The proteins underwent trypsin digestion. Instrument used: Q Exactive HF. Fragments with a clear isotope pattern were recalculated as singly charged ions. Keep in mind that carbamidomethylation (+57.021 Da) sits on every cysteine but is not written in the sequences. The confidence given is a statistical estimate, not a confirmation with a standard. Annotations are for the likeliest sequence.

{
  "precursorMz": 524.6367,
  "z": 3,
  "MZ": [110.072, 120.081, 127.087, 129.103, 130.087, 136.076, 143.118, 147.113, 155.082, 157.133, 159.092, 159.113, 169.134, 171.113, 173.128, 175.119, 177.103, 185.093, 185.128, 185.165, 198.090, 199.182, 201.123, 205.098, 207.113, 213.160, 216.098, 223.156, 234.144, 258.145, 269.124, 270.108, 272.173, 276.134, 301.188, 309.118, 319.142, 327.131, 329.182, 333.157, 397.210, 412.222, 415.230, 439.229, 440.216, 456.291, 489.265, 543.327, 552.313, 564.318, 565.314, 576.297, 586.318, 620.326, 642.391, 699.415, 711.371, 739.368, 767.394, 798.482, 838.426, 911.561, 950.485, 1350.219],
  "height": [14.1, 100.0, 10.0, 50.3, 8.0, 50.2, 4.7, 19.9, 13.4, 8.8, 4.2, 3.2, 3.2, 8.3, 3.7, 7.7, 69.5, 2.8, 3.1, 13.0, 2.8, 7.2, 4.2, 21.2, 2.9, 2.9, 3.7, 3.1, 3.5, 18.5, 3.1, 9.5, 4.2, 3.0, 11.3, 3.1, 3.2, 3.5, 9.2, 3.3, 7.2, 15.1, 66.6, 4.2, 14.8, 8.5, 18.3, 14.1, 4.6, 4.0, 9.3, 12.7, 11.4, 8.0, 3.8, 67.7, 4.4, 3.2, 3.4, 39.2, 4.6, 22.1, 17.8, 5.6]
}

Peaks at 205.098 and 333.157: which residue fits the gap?
It works out to 128.059, which fits glutamine (Q) (residue mass 128.059).

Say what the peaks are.
147.113 is y1 +K | 415.230 is y4 +PGN | 543.327 is y5 +K | 642.391 is y6 +V | 699.415 is y7 +G | 798.482 is y8 +V | 911.561 is y9 +L | 456.291 is y9(2+) | 205.098 is b2 +GF | 333.157 is b3 +Q | 129.103 is y1-H2O | 130.087 is y1-NH3 | 177.103 is a2 | 127.087 is PG-CO internal | 143.118 is GI-CO internal | 155.082 is PG internal | 171.113 is GI internal | 185.165 is LV-CO internal | 213.160 is LV internal | 216.098 is ASG internal | 258.145 is SGI internal | 269.124 is PGN internal | 276.134 is FQ internal | 329.182 is ASGI internal | 120.081 is imm(F)

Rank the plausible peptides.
{"GFQASGILVGVKPGNK": "confident, 99%"}

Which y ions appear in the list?
y1, y4, y5, y6, y7, y8 and y9.

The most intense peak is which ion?
The signal at m/z 120.081 is annotated imm(F): the immonium ion of phenylalanine.

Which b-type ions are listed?
b2 and b3.